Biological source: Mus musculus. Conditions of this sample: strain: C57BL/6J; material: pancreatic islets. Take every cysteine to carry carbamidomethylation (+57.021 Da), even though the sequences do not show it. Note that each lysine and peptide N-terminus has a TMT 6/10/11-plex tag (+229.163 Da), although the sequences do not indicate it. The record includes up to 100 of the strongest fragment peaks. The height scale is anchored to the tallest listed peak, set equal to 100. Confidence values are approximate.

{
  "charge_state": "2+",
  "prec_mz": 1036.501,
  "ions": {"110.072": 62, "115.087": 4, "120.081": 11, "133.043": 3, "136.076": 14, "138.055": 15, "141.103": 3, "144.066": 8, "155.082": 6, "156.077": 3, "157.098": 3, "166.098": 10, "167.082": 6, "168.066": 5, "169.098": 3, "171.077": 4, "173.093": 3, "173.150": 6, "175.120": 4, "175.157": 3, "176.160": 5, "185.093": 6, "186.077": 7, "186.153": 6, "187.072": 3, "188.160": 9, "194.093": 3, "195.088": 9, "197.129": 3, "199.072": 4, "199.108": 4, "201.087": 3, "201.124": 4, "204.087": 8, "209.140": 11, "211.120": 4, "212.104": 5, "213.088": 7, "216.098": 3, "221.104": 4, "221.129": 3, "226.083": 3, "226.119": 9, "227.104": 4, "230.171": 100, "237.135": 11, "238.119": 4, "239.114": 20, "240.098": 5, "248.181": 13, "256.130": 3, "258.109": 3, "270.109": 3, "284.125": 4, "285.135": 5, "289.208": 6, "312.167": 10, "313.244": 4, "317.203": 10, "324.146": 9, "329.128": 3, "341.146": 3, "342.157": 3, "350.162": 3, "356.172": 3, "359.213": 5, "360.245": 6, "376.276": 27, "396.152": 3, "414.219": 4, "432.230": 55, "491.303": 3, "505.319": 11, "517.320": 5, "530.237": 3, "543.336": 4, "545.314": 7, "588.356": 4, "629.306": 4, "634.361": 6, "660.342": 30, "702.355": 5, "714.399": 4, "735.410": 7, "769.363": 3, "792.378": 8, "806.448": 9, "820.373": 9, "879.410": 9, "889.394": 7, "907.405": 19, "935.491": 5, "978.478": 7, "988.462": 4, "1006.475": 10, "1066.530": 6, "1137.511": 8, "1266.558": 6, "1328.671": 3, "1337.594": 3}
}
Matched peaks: 133.043 imm(C(cam)) | 230.171 tag ion | 289.208 a1 | 317.203 b1 | 376.276 y1 | 414.219 b2-18 | 432.230 b2 | 505.319 y2 | 517.320 a3 | 545.314 b3 | 634.361 y3 | 660.342 b4 | 735.410 y4 | 792.378 a5 | 806.448 y5 | 820.373 b5 | 879.410 a6 | 889.394 b6-18 | 907.405 b6 | 935.491 y6 | 978.478 a7 | 988.462 b7-18 | 1006.475 b7 | 1066.530 y7 | 1137.511 b8 | 1266.558 b9 | 1337.594 b10
Ranking:
#1 SDIN(deam)CSVMEATEEK	very high
PTMs: deamidation on N4
Theoretical neutral mass: 2070.9855 Da
Cleavages seen: 13 of 13
Protein: Dipeptidyl peptidase 1 (Ctsc, P97821)
Position in protein: 50-63
Organism: Mus musculus
Neutral mass: 2070.987 Da